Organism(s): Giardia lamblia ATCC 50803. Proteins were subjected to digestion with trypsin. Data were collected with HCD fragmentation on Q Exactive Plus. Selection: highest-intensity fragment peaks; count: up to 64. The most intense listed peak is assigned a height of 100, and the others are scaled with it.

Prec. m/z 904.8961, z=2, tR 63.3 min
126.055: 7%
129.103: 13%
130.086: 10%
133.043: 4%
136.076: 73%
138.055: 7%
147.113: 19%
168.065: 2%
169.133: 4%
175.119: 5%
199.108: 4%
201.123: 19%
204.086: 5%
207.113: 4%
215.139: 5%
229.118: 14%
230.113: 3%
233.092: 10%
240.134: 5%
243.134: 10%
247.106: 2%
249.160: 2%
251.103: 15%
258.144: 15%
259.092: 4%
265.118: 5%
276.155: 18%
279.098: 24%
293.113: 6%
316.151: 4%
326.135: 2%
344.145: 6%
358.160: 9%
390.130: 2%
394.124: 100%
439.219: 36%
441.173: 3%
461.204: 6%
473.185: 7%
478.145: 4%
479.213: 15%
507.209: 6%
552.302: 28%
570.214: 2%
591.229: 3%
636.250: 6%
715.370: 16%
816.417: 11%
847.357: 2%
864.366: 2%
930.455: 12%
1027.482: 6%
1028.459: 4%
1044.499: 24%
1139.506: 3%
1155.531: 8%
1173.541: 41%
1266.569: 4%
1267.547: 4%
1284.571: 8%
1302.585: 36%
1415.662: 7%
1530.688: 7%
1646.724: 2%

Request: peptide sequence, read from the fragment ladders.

Precursor neutral mass is 1807.778 Da (m/z 904.8961, charge state 2+).

From a start of water plus a proton (19.018), the y ions read from the C-terminal end:
y1 147.113: +128.095 = K
y2 276.155: +129.042 = E
y3 439.219: +163.064 = Y
y4 552.302: +113.083 = L/I
y5 715.370: +163.068 = Y
y6 816.417: +101.047 = T
y7 930.455: +114.038 = N
y8 1044.499: +114.044 = N
y9 1173.541: +129.042 = E
y10 1302.585: +129.044 = E
y11 1415.662: +113.077 = L/I
y12 1530.688: +115.026 = D
MH+ - last y ion: 278.10 = a gap that fits D + Y, or F + M (order open)

b series, N-terminal end first, starting from the mass of a proton (1.007):
b2 279.098: +278.091 = a gap that fits D + Y, or F + M, or M + M(+15.99) (order open)
b3 394.124: +115.026 = D
b4 507.209: +113.085 = L/I
b5 636.250: +129.041 = E

So far the sequence reads [278.091]DLEENNTYLYEK, with masses in place of the unread parts. I and L are not distinguished.

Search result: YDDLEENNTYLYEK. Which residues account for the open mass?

278.091 Da is YD, whose residues add up to 278.090.
The peptide's calculated mass is 1807.779 Da.

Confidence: firm
Fragment annotation:
147.113: y1
276.155: y2
439.219: y3
552.302: y4
715.370: y5
816.417: y6
930.455: y7
1044.499: y8
1173.541: y9
1302.585: y10
1415.662: y11
1530.688: y12
279.098: b2
394.124: b3
507.209: b4
636.250: b5
129.103: y1-H2O
130.086: y1-NH3
258.144: y2-H2O
1027.482: y8-NH3
1155.531: y9-H2O
1284.571: y10-H2O
251.103: a2
479.213: a4
201.123: internal DL-CO
215.139: internal LE-CO
229.118: internal DL
243.134: internal LE
247.106: internal TY-H2O
259.092: internal EE
265.118: internal TY
293.113: internal YE
344.145: internal DDL
358.160: internal DLE
473.185: internal DDLE
136.076: imm Y